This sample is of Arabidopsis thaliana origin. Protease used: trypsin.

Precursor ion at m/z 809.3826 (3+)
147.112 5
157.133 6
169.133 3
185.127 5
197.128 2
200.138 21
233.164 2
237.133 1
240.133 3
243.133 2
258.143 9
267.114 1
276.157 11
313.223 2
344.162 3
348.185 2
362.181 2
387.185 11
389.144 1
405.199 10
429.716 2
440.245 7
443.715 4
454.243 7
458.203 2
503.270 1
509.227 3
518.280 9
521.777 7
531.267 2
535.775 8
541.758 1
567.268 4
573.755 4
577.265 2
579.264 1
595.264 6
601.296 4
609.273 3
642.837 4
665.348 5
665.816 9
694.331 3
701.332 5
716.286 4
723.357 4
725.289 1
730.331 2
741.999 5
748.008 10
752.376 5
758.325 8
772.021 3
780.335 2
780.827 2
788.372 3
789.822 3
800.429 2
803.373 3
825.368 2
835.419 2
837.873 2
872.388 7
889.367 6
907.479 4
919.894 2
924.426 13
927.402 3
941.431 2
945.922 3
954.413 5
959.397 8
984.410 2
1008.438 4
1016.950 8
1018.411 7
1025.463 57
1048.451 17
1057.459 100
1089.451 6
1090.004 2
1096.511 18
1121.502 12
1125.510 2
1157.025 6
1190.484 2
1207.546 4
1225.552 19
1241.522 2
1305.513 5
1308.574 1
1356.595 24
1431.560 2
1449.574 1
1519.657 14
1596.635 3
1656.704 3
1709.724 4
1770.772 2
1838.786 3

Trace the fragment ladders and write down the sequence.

Precursor (3+) at m/z 809.3826: neutral mass 2425.126 Da.

We read the y series from the C-terminus, starting from water plus a proton (19.018):
y1 147.112: +128.094 = K
y2 276.157: +129.045 = E
y3 405.199: +129.042 = E
y4 518.280: +113.081 = L/I
y5 665.348: +147.068 = F
y6 752.376: +87.028 = S
y8 924.426: +172.050 = a gap, perhaps D + G
y9 1025.463: +101.037 = T
y10 1096.511: +71.048 = A
y11 1225.552: +129.041 = E
y12 1356.595: +131.043 = M
y13 1519.657: +163.062 = Y
y14 1656.704: +137.047 = H
Remainder from the last y ion to MH+: 769.43 = an open gap

Reading from the N-terminal end, the b series starts at a proton (1.007):
b2 185.127: +184.120 = a gap, perhaps A + L/I
b3 313.223: +128.096 = K
b ion 907.479: +594.256 = an open gap

b 313.223 plus y 1656.704 differs from the neutral mass plus two protons by 457.21 = an open gap

Putting the steps together: [gap 184.120]K[gap 457.21]HYMEAT[gap 172.050]SFLEEK. This is not a full sequence. Mass does not tell L from I, so L stands for either.

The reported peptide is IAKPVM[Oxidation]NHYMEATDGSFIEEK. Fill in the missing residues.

Gap 184.120 -> IA (184.121)
Gap 457.21 -> PVM[Oxidation]N (457.200)
Gap 172.050 -> DG (172.048)
The whole peptide comes to 2425.129 Da, against 2425.126 measured.

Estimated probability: 99%
Assigned peaks:
* 147.112 = y1
* 276.157 = y2
* 405.199 = y3
* 518.280 = y4
* 665.348 = y5
* 752.376 = y6
* 924.426 = y8
* 1025.463 = y9
* 1096.511 = y10
* 1225.552 = y11
* 1356.595 = y12
* 1519.657 = y13
* 1656.704 = y14
* 1770.772 = y15
* 959.397 = y16++
* 1057.459 = y18++
* 1121.502 = y19++
* 748.008 = y19+++
* 1157.025 = y20++
* 185.127 = b2
* 313.223 = b3
* 907.479 = b8
* 454.243 = b8++
* 535.775 = b9++
* 601.296 = b10++
* 665.816 = b11++
* 701.332 = b12++
* 837.873 = b15++
* 258.143 = y2-H2O
* 387.185 = y3-H2O
* 1008.438 = y9-NH3
* 1207.546 = y11-H2O
* 927.402 = y16-CH4SO++
* 1048.451 = y18-H2O++
* 197.128 = b4-NH3++
* 872.388 = b16-H2O++
* 945.922 = b17-H2O++
* 157.133 = a2
* 803.373 = prec-H2O+++
* 200.138 = internal AK
* 243.133 = internal IE
* 344.162 = internal PVM[Oxidation]
* 458.203 = internal PVM[Oxidation]N
* 595.264 = internal PVM[Oxidation]NH
* 758.325 = internal PVM[Oxidation]NHY